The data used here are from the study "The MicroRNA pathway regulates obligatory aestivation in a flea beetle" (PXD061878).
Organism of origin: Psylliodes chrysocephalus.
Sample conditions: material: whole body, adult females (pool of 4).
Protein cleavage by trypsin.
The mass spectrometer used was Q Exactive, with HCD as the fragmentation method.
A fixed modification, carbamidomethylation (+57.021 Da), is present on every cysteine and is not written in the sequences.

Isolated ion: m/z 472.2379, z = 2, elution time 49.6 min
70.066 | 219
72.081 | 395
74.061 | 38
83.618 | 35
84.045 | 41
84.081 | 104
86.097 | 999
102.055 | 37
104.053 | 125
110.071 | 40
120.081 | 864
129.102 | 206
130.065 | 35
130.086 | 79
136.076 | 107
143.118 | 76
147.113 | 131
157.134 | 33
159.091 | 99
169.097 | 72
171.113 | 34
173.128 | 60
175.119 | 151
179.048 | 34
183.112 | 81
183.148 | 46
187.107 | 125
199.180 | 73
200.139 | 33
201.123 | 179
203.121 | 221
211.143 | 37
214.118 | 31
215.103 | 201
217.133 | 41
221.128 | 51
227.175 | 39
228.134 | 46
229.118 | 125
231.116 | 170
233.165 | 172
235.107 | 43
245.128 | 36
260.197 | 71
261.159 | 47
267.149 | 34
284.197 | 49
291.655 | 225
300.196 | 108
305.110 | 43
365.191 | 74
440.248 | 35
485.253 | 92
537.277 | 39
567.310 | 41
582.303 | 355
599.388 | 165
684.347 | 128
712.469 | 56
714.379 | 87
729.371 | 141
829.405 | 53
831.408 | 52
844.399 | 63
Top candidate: VDFPFYR
Assignment confidence: confident
Mods: none | Elemental formula: C47H62N10O11 | Calculated mass: 942.4600 Da | Precursor error: +1.4 ppm | Explained intensity: 39% | Backbone bonds with an ion: 5 of 6 | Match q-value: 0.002 | Source protein: Peptidase C1A papain C-terminal domain-containing protein (PSYICH_LOCUS11231, A0A9P0GID6) | Residues: 205-211 | Organism: Psylliodes chrysocephalus | Measured neutral mass: 942.461 Da | Termini: one end was not made by the enzyme
Explained peaks: 175.119: y1, 485.253: y3, 582.303: y4, 291.655: y4++, 729.371: y5, 365.191: y5++, 844.399: y6, 215.103: b2, 187.107: a2, 70.066: imm(P), 72.081: imm(V), 120.081: imm(F), 136.076: imm(Y)